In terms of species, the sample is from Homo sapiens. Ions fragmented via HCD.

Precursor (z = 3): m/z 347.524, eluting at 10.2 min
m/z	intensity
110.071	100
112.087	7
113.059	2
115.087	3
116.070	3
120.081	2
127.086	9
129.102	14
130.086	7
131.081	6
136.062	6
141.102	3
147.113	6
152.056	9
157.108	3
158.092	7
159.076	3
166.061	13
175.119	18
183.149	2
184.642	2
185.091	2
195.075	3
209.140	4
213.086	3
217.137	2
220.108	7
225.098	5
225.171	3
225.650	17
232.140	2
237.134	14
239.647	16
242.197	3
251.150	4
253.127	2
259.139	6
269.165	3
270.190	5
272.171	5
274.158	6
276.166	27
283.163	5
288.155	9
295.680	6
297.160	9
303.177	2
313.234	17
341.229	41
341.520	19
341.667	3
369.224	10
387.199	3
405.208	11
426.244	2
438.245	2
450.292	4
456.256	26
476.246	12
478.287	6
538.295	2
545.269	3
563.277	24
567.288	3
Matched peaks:
Imm-H 110.071
Imm-R-NH3 112.087
b2-NH3²⁺ 127.086
SA-CO internal 131.081
y1-H2O 157.108
y1-NH3 158.092
SA internal 159.076
y1 175.119
HS internal 225.098
b4²⁺ 239.647
a2 242.197
y2-NH3 259.139
b2 270.190
b5-H2O²⁺ 274.158
y2 276.166
b5²⁺ 283.163
a3 313.234
b3 341.229
precursor-H2O³⁺ 341.520
y6-H2O²⁺ 341.667
y3-H2O 387.199
y3 405.208
a4 450.292
y4 476.246
b4 478.287
y5-H2O 545.269
y5 563.277
ID: RIAHSAETR
Confidence: confident
PTMs: none; Intensity explained: 63%; Protein match: Tudor and KH domain-containing protein (TDRKH, Q9Y2W6); Taxon: Homo sapiens